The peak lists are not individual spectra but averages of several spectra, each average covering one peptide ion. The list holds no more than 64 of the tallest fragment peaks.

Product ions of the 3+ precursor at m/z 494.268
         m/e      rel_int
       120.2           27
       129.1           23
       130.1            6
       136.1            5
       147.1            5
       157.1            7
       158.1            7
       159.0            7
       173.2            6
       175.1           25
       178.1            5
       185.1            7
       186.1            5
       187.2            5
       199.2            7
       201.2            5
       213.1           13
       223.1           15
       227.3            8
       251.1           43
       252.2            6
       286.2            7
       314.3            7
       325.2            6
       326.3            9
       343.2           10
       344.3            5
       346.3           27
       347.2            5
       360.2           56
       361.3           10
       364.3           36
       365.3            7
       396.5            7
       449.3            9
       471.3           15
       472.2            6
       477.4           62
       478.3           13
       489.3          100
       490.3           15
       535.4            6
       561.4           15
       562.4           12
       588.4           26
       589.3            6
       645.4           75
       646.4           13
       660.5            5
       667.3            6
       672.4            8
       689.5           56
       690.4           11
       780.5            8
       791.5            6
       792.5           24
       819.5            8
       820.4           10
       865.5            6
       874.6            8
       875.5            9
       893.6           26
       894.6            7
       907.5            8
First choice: HLLLPDFGVEGQR - 99%
Calculated monoisotopic mass: 1479.7834 Da
Cleavages seen: 11 of 12
Residues whose order the peaks leave open: G11-Q12
Assignments: immonium F 120.2 | y1 175.1 | a2 223.1 | b2 251.1 | y2-NH3 286.2 | y3-NH3 343.2 | b3-H2O 346.3 | y3 360.2 | y3 isotope 361.3 | b3 364.3 | b3 isotope 365.3 | y4-H2O 471.3 | b4 477.4 | b4 isotope 478.3 | y4 489.3 | y4 isotope 490.3 | b10++ 561.4 | y5 588.4 | y5 isotope 589.3 | y6 645.4 | y6 isotope 646.4 | y12++ 672.4 | b6 689.5 | b6 isotope 690.4 | y7 792.5 | b8-H2O 875.5 | b8 893.6 | b8 isotope 894.6 | y8 907.5

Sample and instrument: Sample organism: Zea mays. How were the ions fragmented? By HCD. Fragment tolerance: 0.5 m/z.